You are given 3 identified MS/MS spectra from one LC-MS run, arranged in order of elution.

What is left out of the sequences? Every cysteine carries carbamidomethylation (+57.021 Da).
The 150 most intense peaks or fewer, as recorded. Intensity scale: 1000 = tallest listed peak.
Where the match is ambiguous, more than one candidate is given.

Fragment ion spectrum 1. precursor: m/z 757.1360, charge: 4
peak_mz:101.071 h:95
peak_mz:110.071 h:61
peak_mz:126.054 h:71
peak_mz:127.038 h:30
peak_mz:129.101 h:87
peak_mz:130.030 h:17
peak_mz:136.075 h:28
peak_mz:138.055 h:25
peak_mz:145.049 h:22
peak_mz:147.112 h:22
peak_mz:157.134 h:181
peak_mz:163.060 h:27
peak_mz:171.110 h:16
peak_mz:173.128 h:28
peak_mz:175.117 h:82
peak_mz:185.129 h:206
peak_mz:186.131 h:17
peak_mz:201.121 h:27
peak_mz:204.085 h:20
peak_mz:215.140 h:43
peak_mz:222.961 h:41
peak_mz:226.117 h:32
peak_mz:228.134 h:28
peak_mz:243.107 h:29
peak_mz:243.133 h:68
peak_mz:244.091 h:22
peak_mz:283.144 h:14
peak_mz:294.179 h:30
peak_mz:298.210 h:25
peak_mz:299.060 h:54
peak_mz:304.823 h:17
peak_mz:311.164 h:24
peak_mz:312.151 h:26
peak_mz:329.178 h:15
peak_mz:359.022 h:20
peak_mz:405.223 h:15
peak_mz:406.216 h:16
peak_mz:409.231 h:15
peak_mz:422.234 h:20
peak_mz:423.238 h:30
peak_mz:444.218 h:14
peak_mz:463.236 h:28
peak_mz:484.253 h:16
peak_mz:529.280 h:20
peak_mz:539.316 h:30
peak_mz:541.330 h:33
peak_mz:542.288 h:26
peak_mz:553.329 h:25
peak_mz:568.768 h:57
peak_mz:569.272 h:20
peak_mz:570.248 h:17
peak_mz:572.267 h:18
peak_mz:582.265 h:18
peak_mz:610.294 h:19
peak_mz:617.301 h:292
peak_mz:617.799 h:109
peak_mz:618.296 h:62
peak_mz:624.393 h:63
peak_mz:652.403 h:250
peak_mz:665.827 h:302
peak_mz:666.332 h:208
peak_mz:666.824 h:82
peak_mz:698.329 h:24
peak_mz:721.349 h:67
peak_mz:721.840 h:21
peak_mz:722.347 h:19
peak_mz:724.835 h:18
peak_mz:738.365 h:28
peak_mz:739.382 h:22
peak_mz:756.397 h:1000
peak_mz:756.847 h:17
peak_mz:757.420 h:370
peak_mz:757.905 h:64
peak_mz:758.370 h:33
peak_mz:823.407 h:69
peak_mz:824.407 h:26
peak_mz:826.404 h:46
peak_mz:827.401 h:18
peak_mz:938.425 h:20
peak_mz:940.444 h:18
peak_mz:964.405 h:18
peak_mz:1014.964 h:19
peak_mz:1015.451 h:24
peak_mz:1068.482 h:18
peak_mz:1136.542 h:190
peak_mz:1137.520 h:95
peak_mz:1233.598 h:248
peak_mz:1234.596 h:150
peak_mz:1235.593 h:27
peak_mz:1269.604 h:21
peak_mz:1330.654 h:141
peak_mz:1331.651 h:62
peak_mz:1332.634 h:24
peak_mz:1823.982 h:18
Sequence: ALIESLNQKPQTAGDQPPPTDTTHATHR via the M+1 peak (confidence 85%)
Modified residues: none
Calculated mass: 3023.5061 Da
Taxon: Homo sapiens
Order not fixed by the main ion series: A1-L2, E4-Q16, P19-T20, A25-H27
Peaks accounted for:
101.071,imm Q
110.071,imm H
157.134,a2
173.128,internal SL-CO
175.117,y1
185.129,b2
186.131,b2 iso1
201.121,internal SL
215.140,internal IE-CO
226.117,internal PQ
228.134,internal LN
243.107,internal NQ
243.133,internal IE
244.091,internal DQ
298.210,b3
311.164,y5^2
444.218,y12^3
484.253,y4
568.768,y10^2
569.272,y10^2 iso1
570.248,internal PQTAGD
617.301,y11^2
617.799,y11^2 iso1
618.296,y11^2 iso2
665.827,y12^2
666.332,y12^2 iso1
721.349,y13-NH3^2
823.407,y7
824.407,y7 iso1
938.425,y8
1136.542,y10
1233.598,y11
1234.596,y11 iso1
1235.593,y11 iso2
1330.654,y12
1331.651,y12 iso1

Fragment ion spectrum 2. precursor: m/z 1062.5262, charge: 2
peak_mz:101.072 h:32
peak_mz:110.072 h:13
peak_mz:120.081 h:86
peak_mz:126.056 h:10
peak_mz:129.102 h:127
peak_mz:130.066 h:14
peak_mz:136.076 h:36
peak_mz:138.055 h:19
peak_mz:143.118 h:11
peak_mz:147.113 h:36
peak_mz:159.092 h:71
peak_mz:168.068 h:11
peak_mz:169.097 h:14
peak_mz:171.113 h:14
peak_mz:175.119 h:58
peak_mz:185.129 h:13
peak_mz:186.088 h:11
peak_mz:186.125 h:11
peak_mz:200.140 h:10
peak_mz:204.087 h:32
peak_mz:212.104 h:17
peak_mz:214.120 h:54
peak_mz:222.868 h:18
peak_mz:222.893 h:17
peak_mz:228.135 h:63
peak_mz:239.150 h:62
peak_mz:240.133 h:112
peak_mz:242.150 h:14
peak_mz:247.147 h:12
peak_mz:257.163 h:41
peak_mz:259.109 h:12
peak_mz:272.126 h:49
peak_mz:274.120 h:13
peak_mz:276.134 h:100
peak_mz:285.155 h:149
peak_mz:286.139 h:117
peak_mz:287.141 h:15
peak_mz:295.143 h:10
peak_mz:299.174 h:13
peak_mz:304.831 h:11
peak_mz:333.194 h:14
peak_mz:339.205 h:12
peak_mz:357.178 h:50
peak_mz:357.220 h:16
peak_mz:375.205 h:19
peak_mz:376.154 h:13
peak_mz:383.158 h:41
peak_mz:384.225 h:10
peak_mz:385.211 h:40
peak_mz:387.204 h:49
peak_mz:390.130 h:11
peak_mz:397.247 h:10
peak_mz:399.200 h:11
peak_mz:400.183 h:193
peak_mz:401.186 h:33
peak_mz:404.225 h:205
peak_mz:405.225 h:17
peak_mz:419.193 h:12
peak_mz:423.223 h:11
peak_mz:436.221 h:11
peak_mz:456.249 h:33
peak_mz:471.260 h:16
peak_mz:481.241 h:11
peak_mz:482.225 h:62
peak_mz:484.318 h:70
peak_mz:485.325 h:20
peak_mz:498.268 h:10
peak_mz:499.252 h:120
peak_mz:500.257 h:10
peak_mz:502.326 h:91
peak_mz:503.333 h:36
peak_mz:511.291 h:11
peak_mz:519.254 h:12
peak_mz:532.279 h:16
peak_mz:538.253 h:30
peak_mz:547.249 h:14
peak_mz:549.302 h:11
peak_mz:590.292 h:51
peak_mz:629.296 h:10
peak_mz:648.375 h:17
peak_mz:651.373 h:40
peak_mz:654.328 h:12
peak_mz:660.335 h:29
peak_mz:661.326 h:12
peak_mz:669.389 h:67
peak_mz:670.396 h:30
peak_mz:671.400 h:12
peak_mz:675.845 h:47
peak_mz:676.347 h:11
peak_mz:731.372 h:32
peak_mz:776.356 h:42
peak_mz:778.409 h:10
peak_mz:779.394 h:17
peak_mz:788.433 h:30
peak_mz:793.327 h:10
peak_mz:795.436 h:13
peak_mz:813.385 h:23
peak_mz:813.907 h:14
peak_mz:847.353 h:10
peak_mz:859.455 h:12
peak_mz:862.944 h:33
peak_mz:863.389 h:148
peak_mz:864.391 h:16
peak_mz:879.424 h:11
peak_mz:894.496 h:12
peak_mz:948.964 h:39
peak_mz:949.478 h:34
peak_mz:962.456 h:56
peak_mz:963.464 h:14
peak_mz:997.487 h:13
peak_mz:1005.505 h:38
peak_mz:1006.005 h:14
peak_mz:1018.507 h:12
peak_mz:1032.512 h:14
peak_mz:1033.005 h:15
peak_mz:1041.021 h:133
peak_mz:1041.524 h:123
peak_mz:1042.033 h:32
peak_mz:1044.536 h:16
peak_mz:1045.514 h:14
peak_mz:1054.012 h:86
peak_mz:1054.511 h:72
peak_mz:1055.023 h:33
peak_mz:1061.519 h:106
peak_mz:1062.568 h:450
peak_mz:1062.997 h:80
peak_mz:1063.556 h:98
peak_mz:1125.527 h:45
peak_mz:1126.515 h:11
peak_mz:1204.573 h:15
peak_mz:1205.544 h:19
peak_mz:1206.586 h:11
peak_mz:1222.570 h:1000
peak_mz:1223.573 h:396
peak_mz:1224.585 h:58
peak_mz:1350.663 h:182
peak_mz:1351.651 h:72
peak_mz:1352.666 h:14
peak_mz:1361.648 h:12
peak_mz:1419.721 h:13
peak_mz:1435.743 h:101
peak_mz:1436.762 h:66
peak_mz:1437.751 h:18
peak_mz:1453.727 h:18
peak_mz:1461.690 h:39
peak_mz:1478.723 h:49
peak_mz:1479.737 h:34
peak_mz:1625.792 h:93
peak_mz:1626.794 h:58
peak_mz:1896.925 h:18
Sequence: [+43.0058]-AIGDVFQKPYVSGEADAASR (confidence 99%)
Modified residues: carbamylation on the N-terminus
Calculated mass: 2123.0283 Da
Taxon: Homo sapiens
Order not fixed by the main ion series: G13-E14, A18-S19
Peaks accounted for:
101.072,imm Q
120.081,imm F
136.076,imm Y
143.118,internal IG-CO
171.113,internal IG
175.119,y1
200.140,a2
228.135,b2
247.147,internal VF
257.163,a3
272.126,internal GDV
276.134,internal FQ
285.155,b3
286.139,internal IGD
287.141,internal IGD iso1
333.194,y3
375.205,internal VFQ
385.211,internal IGDV
387.204,y4-NH3
400.183,b4
401.186,b4 iso1
404.225,y4
405.225,y4 iso1
419.193,internal GDVF
471.260,a5
481.241,b5-H2O
499.252,b5
500.257,b5 iso1
519.254,y5
590.292,y6
675.845,y13^2
676.347,y13^2 iso1
776.356,y8
862.944,y16^2
863.389,y9
864.391,y9 iso1
948.964,y18^2
962.456,y10
963.464,y10 iso1
1005.505,y19^2
1006.005,y19^2 iso1
1054.012,precursor-NH3^2
1054.511,precursor-NH3^2 iso1
1125.527,y11
1204.573,y12-H2O
1205.544,y12-NH3
1222.570,y12
1223.573,y12 iso1
1224.585,y12 iso2
1350.663,y13
1461.690,y14-NH3
1478.723,y14
1479.737,y14 iso1
1625.792,y15
1626.794,y15 iso1
1896.925,y18

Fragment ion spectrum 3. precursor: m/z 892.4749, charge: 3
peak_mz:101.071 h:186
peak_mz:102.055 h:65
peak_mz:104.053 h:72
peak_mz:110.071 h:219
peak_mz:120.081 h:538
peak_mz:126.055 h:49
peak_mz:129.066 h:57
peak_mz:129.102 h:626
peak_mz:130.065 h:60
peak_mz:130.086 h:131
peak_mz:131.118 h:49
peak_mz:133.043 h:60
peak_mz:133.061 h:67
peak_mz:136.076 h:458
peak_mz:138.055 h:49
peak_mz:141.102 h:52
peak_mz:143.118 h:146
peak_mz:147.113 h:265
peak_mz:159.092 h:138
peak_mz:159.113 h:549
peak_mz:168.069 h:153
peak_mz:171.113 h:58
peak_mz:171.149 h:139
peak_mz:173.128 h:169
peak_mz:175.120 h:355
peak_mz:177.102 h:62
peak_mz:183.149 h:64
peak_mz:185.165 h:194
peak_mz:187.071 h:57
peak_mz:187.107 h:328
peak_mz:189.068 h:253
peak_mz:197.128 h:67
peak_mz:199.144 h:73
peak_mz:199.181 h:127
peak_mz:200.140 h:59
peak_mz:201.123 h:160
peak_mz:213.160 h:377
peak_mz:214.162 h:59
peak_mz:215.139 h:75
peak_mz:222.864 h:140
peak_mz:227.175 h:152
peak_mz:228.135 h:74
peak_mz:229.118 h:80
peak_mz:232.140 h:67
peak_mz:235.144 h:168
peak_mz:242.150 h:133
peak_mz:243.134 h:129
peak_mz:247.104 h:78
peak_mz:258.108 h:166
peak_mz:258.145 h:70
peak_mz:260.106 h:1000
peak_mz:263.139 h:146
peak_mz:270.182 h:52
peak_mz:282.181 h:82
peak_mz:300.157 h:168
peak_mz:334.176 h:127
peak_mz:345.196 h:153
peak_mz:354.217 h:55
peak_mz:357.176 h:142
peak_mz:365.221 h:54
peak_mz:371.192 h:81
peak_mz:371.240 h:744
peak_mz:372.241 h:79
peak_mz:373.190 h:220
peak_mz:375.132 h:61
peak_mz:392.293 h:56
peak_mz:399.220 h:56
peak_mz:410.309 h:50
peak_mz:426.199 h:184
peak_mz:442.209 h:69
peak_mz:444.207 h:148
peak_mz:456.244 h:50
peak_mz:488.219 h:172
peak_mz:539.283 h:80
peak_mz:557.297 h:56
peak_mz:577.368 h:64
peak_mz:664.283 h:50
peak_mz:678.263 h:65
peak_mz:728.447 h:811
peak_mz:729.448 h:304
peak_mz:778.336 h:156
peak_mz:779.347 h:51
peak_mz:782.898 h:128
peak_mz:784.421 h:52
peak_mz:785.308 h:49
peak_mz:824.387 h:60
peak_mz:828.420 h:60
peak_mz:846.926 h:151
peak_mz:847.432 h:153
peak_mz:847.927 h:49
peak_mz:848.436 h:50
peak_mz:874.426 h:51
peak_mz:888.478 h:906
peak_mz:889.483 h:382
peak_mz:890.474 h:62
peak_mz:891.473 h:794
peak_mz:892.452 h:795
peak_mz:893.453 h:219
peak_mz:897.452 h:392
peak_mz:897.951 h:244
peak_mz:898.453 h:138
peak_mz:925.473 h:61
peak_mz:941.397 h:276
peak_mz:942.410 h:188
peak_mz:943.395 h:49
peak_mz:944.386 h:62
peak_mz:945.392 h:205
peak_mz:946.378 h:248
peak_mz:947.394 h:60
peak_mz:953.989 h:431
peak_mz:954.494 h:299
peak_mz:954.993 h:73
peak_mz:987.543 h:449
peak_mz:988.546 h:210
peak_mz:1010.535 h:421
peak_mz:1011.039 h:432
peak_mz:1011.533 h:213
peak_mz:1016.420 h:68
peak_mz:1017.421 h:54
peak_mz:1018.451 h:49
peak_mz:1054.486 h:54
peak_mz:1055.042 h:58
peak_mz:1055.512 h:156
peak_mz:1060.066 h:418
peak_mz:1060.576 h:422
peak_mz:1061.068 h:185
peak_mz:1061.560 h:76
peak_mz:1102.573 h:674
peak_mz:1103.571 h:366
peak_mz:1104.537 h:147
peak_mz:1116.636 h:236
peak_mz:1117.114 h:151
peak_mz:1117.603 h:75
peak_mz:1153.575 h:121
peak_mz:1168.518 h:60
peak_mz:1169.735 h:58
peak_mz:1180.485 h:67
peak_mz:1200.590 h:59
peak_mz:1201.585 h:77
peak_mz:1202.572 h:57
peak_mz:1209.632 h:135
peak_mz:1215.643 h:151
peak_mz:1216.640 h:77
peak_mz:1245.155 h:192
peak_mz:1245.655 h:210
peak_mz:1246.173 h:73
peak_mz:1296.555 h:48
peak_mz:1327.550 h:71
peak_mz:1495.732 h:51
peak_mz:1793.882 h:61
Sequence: SVAGEIVLITGAGHGIGRQTTYEFAK (confidence 90%)
Modified residues: none
Calculated mass: 2674.4079 Da
Taxon: Homo sapiens
Order not fixed by the main ion series: S1-V2, G4-E5, G11-A12, G13-I16, G17-E23, F24-A25
Peaks accounted for:
101.071,imm Q
102.055,imm E
110.071,imm H
120.081,imm F
129.102,y1-H2O
130.086,y1-NH3
136.076,imm Y
147.113,y1
159.113,a2
187.107,b2
200.140,y2-H2O
201.123,y2-NH3
228.135,internal VAG
258.108,internal AGE
258.145,b3
300.157,internal GEI
357.176,internal VAGE
365.221,y3
371.192,internal AGEI
399.220,internal GEIV
426.199,b5-H2O
444.207,b5
539.283,b6-H2O
557.297,b6
782.898,y14^2
846.926,y16^2
847.432,y16^2 iso1
847.927,y16^2 iso2
848.436,y16^2 iso3
897.452,y17^2
897.951,y17^2 iso1
898.453,y17^2 iso2
953.989,y18^2
954.494,y18^2 iso1
954.993,y18^2 iso2
1010.535,y19^2
1011.039,y19^2 iso1
1011.533,y19^2 iso2
1060.066,y20^2
1060.576,y20^2 iso1
1061.068,y20^2 iso2
1200.590,y10
1201.585,y10 iso1
1209.632,y23^2
1245.155,y24^2
1245.655,y24^2 iso1
1793.882,y17

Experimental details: Origin (species): Homo sapiens. Sample details: material: liver tissue; method: LC-MS/MS, Q Exactive HF. Digestion protease: trypsin. Ions fragmented via HCD.